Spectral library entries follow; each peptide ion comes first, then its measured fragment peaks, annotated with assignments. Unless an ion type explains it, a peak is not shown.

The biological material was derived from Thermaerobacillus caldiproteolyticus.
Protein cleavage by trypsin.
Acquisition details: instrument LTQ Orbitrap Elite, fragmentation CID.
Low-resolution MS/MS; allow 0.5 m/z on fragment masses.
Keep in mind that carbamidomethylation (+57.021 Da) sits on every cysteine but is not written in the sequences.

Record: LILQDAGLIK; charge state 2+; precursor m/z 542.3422
199.12; 242 [a2]
227.08; 259 [b2]
260.35; 22 [y2]
373.22; 34 [y3]
413.32; 26 [y4-17]
429.27; 318 [y8^2+]
430.35; 65 [y4]
468.50; 40 [b4]
501.38; 47 [y5]
533.50; 119 [parent-18^2+]
583.44; 46 [b5]
616.38; 173 [y6]
617.54; 37 [y6 13C]
654.51; 28 [b6]
727.39; 46 [y7-17]
744.46; 268 [y7]
745.59; 76 [y7 13C]
824.58; 39 [b8]
857.51; 999 [y8]
858.53; 378 [y8 13C]
937.75; 49 [b9]
Match confidence: near certain